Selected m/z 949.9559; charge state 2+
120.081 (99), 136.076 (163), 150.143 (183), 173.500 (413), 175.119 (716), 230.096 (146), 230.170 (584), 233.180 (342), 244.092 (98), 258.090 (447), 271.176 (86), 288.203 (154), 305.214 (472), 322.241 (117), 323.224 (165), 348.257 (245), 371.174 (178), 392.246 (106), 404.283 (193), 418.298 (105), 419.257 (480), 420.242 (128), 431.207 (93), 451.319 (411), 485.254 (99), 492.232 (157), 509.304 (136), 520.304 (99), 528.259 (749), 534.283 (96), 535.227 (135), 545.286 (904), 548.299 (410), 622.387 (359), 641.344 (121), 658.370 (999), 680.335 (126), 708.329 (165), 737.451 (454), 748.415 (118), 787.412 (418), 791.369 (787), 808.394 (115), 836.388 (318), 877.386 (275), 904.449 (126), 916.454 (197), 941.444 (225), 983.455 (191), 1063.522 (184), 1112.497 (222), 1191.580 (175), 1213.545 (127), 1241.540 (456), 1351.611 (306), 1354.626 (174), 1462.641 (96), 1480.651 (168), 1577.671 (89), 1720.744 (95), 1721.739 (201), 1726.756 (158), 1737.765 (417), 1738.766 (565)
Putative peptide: [TMTpro]-NEC[Carbamidomethyl]QFEELPC[Carbamidomethyl]LR (secure)
Modifications: a TMTpro tag on the N-terminus, carbamidomethylation on C3 and carbamidomethylation on C10; Molecular formula: C74[13C]7H128N20[15N]2O26S2; Monoisotopic mass: 1897.8987 Da; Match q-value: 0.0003; Protein: TNF receptor-associated factor (Traf3, A0A0G2K7X2); Location: 181-192; Protein's organism: Rattus norvegicus
Peak assignments:
658.370  y5
545.286  y4
528.259  y4-NH3
175.119  y1
419.257  b1
305.214  cleaved tag
1241.540  b7
258.090  int PC[Carbamidomethyl]
787.412  y6
548.299  b2
836.388  b4
1351.611  y10
941.444  p-NH3^2
1112.497  b6
916.454  y7
983.455  b5
1063.522  y8
371.174  int LPC[Carbamidomethyl]
1191.580  y9
1354.626  b8
1480.651  y11
708.329  b3
288.203  y2
230.096  int PC[Carbamidomethyl]-CO
1213.545  a7
680.335  a3
641.344  y5-NH3
808.394  a4
520.304  a2
120.081  immonium F
1462.641  y11-H2O
431.207  y3-NH3
271.176  y2-NH3

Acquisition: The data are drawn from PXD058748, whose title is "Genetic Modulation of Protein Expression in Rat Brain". The sample was prepared from Rattus norvegicus. Conditions of this sample: material: whole brain. The enzyme used for digestion was trypsin. Run on Orbitrap Fusion, fragmented with HCD.